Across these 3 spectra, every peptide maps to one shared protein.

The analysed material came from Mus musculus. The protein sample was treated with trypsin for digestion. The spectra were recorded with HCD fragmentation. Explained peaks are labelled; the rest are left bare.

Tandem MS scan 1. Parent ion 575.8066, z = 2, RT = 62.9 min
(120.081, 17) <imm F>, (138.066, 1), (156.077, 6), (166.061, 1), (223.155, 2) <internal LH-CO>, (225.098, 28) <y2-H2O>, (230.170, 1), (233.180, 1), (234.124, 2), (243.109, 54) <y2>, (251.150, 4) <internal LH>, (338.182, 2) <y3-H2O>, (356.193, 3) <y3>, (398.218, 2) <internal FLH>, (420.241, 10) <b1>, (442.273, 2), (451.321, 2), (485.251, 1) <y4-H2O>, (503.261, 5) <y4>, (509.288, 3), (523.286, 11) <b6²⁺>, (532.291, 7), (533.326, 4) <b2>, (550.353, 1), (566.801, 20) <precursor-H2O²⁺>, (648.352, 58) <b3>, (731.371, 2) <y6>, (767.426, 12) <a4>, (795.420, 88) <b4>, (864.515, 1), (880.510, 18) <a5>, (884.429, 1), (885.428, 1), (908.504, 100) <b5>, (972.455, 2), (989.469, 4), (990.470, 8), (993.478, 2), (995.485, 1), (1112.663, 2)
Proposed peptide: (tmtpro)-DLDFLHS
Confidence: high

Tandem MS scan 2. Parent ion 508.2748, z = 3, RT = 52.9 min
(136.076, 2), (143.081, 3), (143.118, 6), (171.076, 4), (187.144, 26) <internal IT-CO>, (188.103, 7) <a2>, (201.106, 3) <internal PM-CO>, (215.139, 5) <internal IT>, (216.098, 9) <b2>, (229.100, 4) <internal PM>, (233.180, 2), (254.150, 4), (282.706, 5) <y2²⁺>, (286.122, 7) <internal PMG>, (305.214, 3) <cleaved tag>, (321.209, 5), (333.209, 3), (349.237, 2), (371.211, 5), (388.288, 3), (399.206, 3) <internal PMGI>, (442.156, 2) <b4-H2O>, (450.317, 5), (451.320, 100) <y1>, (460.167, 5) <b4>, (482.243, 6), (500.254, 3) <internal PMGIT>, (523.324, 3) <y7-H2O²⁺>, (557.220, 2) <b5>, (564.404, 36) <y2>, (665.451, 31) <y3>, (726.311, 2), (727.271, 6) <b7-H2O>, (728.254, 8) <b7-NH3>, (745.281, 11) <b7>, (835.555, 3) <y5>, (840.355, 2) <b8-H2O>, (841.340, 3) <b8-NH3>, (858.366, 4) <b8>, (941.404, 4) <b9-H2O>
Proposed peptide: NTDEPMGITLK(tmtpro)
Confidence: high

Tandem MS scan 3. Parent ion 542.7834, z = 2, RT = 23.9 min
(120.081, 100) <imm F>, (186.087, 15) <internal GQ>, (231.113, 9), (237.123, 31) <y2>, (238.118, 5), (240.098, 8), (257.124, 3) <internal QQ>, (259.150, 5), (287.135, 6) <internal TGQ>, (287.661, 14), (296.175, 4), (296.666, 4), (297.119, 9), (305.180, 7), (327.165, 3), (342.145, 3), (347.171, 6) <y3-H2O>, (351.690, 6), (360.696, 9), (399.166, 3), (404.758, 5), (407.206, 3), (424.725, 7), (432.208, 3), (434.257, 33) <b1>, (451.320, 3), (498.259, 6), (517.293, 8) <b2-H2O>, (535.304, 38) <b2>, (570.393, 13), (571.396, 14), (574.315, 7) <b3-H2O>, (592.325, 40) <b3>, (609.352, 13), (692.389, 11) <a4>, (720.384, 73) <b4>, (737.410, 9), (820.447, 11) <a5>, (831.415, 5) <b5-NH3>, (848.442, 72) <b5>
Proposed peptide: (tmtpro)-ETGQQFA
Confidence: high

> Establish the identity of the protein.
Peripheral plasma membrane protein CASK (Cask, O70589).

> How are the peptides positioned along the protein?
ETGQQFA (33-39), DLDFLHS (367-373), NTDEPMGITLK (496-506).

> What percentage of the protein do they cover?
Sequence coverage is 3% (25 of 926 residues).